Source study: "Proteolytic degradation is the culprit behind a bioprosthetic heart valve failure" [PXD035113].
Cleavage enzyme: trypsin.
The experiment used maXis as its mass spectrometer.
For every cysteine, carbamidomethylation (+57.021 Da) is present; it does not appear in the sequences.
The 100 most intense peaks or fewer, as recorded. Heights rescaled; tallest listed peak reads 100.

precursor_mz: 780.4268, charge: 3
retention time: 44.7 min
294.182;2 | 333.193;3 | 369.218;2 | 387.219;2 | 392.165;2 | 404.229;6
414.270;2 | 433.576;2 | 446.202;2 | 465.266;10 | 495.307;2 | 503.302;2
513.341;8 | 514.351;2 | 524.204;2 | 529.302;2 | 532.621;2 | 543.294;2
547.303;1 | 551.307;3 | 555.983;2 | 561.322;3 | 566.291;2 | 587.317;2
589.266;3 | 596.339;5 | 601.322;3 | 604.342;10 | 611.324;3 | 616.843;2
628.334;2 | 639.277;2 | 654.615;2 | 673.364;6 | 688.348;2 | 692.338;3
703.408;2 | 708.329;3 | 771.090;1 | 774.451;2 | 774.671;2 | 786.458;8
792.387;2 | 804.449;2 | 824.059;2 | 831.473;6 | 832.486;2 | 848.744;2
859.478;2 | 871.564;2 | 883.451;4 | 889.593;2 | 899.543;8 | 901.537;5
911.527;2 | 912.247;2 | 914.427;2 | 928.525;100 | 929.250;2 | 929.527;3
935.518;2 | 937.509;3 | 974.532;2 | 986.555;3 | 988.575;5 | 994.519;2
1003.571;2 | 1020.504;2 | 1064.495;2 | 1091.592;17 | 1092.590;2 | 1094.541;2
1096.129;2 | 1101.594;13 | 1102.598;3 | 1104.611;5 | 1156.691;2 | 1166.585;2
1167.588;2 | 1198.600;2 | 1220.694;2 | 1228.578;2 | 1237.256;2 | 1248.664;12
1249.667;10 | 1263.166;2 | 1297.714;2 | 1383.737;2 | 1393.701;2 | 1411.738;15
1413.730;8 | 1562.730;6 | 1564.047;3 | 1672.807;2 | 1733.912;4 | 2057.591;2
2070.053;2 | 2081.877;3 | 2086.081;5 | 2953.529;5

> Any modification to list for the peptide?
No, nothing to report.

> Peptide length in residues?
21 residues long.

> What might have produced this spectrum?
KATLVCLISDFYPGAVTVAWK [fairly high]

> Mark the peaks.
y2 (333.193), y3 (404.229), y4 (503.302), y5 (604.342), y6 (703.408), y7 (774.451), y8 (831.473), y9 (928.525), y10 (1091.592), b4 (414.270), b5 (513.341), b6 (673.364), b7 (786.458), b8 (899.543), b9 (986.555), b10 (1101.594), b10++ (551.307), b11 (1248.664), b12 (1411.738), y5-NH3 (587.317), y11-NH3++ (611.324), b12-H2O (1393.701), a12 (1383.737), y9 M+1 (929.527), y10 M+1 (1092.590), b10 M+1 (1102.598), b11 M+1 (1249.667)

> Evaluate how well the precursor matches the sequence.
We calculate m/z 780.4205, so the error is +8.1 ppm.

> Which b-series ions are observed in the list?
b4, b5, b6, b7, b8, b9, b10, b11 and b12.

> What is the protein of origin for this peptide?
Immunoglobulin lambda-1 light chain (P0DOX8), residues 133 to 153 (shared; other genes: 4).

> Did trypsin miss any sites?
It contains 1, located after K1.